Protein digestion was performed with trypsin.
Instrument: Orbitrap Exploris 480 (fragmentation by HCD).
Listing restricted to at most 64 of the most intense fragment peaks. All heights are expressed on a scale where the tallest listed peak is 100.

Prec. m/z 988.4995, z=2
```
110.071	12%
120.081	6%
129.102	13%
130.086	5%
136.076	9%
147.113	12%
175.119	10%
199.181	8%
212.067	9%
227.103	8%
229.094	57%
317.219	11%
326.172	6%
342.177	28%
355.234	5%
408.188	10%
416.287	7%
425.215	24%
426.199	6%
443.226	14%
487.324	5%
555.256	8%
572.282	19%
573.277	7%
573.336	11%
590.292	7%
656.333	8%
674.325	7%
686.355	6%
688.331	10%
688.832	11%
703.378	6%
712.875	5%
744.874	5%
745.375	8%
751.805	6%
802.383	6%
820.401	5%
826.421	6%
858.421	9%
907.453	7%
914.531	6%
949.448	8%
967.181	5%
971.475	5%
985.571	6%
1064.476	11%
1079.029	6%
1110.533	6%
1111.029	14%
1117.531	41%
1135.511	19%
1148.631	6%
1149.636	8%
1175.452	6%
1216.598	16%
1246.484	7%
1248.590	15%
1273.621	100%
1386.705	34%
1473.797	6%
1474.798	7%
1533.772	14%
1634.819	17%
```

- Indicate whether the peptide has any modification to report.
  Modified: yes (carbamidomethylation on C13).

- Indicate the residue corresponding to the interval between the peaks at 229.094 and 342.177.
  It works out to 113.083, which fits leucine or isoleucine (L/I) (residue mass 113.084).

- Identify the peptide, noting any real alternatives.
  {"NNITFIGVEPASC[+57.0215]PSLTR": "99%"}

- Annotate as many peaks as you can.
  1273.621 y12 | 229.094 b2 | 1117.531 y10 | 1386.705 y13 | 342.177 b3 | 425.215 b4-H2O | 572.282 b5-H2O | 1634.819 y15 | 1216.598 y11 | 1533.772 y14 | 443.226 b4 | 573.336 y5 | 175.119 y1 | 212.067 b2-NH3 | 227.103 EP internal | 590.292 b5 | 426.199 b4-NH3 | 120.081 immonium F | 802.383 y7-H2O | 686.355 b6-NH3 | 326.172 VEP internal | 703.378 b6 | 971.475 b9-NH3 | 820.401 y7